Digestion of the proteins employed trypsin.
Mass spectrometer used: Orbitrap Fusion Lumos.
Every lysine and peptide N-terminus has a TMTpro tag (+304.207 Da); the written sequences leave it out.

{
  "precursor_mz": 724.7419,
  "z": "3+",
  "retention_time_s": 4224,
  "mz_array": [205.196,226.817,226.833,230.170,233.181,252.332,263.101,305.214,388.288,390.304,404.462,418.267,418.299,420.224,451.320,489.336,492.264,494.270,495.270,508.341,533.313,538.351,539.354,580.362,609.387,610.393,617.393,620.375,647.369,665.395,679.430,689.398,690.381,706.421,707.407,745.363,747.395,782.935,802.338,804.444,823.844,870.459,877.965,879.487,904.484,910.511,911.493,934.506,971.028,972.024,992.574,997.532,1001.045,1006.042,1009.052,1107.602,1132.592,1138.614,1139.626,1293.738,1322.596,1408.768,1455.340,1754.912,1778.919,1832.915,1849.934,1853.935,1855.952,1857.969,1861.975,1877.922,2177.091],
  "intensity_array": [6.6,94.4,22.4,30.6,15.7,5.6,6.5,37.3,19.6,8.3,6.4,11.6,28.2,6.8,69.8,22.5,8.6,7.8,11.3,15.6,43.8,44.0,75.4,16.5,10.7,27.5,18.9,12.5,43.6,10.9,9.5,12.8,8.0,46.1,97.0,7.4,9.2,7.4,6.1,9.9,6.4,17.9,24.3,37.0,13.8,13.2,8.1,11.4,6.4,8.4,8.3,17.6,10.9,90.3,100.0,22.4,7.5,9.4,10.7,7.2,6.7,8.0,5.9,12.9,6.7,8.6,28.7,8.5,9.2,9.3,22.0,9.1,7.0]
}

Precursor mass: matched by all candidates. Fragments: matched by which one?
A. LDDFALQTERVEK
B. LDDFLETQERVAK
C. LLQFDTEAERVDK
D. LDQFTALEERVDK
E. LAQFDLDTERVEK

E, which is LAQFDLDTERVEK. Count the b and y ions that match: 11 for A, 6 for B, 4 for C, 4 for D and 17 for E.

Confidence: 0.99
Labelled peaks:
451.320 y1
533.313 y6++
647.369 y8++
305.214 intact tag
879.487 b5
418.299 b1
877.965 y12++
489.336 b2
1107.602 b7
617.393 b3
580.362 y2
1754.912 y12
418.267 y4++
679.430 y3
747.395 b10++
992.574 b6
390.304 a1
1408.768 y9
1293.738 y8